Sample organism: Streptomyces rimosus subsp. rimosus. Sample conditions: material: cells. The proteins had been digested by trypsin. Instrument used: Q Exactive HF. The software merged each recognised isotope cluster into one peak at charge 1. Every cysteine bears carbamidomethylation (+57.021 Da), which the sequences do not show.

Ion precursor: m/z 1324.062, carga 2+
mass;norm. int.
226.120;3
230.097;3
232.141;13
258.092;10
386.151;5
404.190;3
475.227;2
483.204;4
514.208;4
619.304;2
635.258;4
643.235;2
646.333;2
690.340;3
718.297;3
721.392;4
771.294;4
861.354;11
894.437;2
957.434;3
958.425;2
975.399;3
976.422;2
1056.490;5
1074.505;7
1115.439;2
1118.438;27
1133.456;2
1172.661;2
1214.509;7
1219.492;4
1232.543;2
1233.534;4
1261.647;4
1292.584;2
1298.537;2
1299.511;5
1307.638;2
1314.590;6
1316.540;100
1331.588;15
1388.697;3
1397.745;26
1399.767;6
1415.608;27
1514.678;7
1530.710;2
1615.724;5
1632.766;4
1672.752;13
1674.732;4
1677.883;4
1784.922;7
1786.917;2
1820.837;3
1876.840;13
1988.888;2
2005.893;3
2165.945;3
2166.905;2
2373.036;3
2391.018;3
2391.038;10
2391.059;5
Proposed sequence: PCPQCQGFGTVVPTPCPECAGDGR
How sure: firm
PTMs: only the fixed ones
Chemical formula: C108H167N33O37S4
Theoretical neutral mass: 2646.1083 Da
Intensity explained: 67%
Backbone bonds with an ion: 16 of 23
From protein: Chaperone protein DnaJ (dnaJ2, A0ABY3Z798)
Residues: 185-208
Organism: Streptomyces rimosus
Order not fixed by the main ion series: P1-C2, P3-Q4, G7-F8, P15-C16, P17-E18, G21-D22, G23-R24
Ion assignments: 232.141 is y2, 404.190 is y4, 475.227 is y5, 635.258 is y6, 861.354 is y8, 1118.438 is y10, 1219.492 is y11, 1316.540 is y12, 1415.608 is y13, 1514.678 is y14, 1615.724 is y15, 1672.752 is y16, 1876.840 is y18, 258.092 is b2, 483.204 is b4, 643.235 is b5, 771.294 is b6, 1133.456 is b10, 1331.588 is b12, 1298.537 is y12-H2O, 1299.511 is y12-NH3, 1115.439 is b10-H2O, 1214.509 is b11-H2O, 230.097 is a2, 226.120 is int. PQ, 386.151 is int. CPQ, 514.208 is int. PQCQ, 718.297 is int. PQCQGF